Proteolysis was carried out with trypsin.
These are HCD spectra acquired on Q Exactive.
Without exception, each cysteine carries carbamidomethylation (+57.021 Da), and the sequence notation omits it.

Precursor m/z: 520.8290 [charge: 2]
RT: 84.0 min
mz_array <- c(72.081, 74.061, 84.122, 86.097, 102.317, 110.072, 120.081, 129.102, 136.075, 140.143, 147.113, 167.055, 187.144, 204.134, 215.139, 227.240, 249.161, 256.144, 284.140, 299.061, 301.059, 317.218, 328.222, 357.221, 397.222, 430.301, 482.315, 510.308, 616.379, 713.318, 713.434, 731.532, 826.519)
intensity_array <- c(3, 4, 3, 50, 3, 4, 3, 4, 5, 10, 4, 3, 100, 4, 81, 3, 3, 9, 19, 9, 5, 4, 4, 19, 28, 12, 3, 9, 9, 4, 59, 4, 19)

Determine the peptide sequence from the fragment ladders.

Precursor m/z = 520.8290, charge = 2+, neutral mass = 1039.643 Da.

The y series goes from the C-terminus, and its starting value is water plus a proton (19.018):
y1 147.113: +128.095 = K
y2 204.134: +57.021 = G
y3 317.218: +113.084 = L/I
y4 430.301: +113.083 = L/I
y5 616.379: +186.078 = W
y6 713.434: +97.055 = P
y7 826.519: +113.085 = L/I
Intact peptide (MH+) less the final y ion: 214.13 = a mass that would fit L/I + T

With a proton (1.007) as the starting point, the b ladder from the N-terminus reads:
b2 215.139: +214.132 = a mass that would fit L/I + T
b3 328.222: +113.083 = L/I

The steps fix [gap 214.132]LPWLLGK, where a mass stands for residues that they leave open. L is written for L/I.

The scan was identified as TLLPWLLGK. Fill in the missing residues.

The gap of 214.132 is TL, calculated 214.132.
Total: 1039.643 Da calculated, 1039.643 Da from the precursor.

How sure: almost certain
Ions assigned: 187.144 -> a2, 215.139 -> b2, 713.434 -> y6, 86.097 -> imm L/I, 397.222 -> int. LPW, 826.519 -> y7, 284.140 -> int. PW, 357.221 -> y6^2, 430.301 -> y4, 510.308 -> int. LLPW, 616.379 -> y5, 256.144 -> int. PW-CO, 204.134 -> y2, 317.218 -> y3, 129.102 -> y1-H2O, 147.113 -> y1, 328.222 -> b3, 74.061 -> a1